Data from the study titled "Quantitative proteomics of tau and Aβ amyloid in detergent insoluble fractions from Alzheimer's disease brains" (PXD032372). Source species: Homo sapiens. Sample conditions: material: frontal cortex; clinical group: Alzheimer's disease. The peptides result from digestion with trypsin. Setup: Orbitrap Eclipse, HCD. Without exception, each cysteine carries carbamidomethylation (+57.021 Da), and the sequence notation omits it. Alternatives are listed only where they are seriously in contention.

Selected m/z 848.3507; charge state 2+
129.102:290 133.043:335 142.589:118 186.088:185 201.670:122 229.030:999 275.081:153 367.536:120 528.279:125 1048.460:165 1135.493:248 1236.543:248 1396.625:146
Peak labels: y4 528.279, y8 1048.460, y9 +S 1135.493, y10 +T 1236.543, b2 +NA 186.088, y1-H2O 129.102, immonium C(cam) 133.043
Candidates:
1. NANCTSDFEEYFAK	90%
Modified residues: only the fixed ones; Cleavages seen: 5 of 13; Observed mass: 1694.687 Da; Order not fixed by the main ion series: N1-A2, N3-C4, D7-E10, Y11-K14